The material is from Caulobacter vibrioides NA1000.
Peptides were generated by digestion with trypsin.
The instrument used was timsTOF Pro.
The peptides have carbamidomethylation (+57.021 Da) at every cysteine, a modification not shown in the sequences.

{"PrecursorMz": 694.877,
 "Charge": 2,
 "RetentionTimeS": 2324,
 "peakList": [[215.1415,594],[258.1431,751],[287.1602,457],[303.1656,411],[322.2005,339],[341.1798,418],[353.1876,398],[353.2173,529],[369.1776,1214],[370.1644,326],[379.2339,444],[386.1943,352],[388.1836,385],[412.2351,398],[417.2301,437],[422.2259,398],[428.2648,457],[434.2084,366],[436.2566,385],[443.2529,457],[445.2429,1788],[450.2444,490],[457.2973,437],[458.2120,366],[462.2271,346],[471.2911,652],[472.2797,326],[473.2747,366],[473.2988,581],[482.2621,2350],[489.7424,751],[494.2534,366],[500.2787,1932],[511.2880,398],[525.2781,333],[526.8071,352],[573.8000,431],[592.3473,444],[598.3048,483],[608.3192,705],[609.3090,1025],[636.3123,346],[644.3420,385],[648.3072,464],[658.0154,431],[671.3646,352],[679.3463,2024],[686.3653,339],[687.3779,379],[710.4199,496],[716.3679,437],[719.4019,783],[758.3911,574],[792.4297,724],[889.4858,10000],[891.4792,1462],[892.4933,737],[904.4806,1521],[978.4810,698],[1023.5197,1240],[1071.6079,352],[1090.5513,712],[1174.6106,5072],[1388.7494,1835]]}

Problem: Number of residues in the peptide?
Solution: It has 14 residues.

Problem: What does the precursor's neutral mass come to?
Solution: In daltons, 1387.739, from (m/z − 1.00728) × 2.

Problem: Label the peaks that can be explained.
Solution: 889.49 = y9 | 1174.61 = y12 | 482.26 = b5-H2O | 679.35 = y7 | 500.28 = b5 | 1388.75 = prec | 445.24 = y9^2 | 369.18 = b4-H2O | 792.43 = y8 | 608.32 = y6 | 215.14 = b2 | 710.42 = b7 | 450.24 = y4 | 644.34 = y13^2 | 686.37 = prec-NH3^2 | 370.16 = b4-NH3 | 472.28 = a5

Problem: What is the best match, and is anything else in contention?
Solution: TIN[+0.9840]GLPLAGTMTAK (near certain)

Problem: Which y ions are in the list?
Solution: y4, y6, y7, y8, y9, y12 and y13.

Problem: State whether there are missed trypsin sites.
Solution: Count: 0.

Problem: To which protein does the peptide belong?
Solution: DUF3617 domain-containing protein (CCNA_00698, A0A0H3C5D3), residues 138 to 151.